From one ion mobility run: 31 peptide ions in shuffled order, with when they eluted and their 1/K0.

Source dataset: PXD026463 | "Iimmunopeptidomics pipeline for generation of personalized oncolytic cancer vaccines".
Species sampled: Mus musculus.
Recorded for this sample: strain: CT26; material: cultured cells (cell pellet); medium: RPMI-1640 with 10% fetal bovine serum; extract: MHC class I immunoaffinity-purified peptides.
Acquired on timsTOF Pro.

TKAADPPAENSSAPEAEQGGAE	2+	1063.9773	11.2	1.210
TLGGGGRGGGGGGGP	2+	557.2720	3.4	0.860
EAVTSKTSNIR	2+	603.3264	15.7	0.964
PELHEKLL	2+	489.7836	16.6	0.858
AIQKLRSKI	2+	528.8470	3.7	0.928
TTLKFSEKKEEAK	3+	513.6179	3.5	0.840
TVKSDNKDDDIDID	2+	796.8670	12.2	1.066
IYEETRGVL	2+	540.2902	15.9	0.912
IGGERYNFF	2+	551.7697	20.9	0.880
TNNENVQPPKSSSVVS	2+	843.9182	12.5	1.091
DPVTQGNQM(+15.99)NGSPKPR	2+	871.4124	9.7	1.128
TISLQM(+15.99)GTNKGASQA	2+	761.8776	12.0	1.051
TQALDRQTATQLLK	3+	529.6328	15.4	0.846
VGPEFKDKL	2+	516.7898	13.9	0.891
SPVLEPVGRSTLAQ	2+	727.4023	17.6	1.040
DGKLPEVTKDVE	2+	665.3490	14.3	0.994
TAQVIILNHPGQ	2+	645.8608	17.0	0.966
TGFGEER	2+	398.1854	4.2	0.778
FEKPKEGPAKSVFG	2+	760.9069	14.7	1.074
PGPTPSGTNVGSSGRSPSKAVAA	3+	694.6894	11.3	0.991
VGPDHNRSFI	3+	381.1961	12.7	0.693
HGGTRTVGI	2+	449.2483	3.0	0.806
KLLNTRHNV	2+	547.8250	1.5	0.904
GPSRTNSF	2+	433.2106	1.9	0.774
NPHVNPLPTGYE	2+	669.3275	16.7	0.987
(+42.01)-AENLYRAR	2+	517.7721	13.7	0.898
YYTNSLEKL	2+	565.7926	17.0	0.925
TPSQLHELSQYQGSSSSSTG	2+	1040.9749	15.3	1.212
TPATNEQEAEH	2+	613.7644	3.4	0.918
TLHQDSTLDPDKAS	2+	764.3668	10.8	1.063
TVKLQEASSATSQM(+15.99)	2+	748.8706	11.7	1.032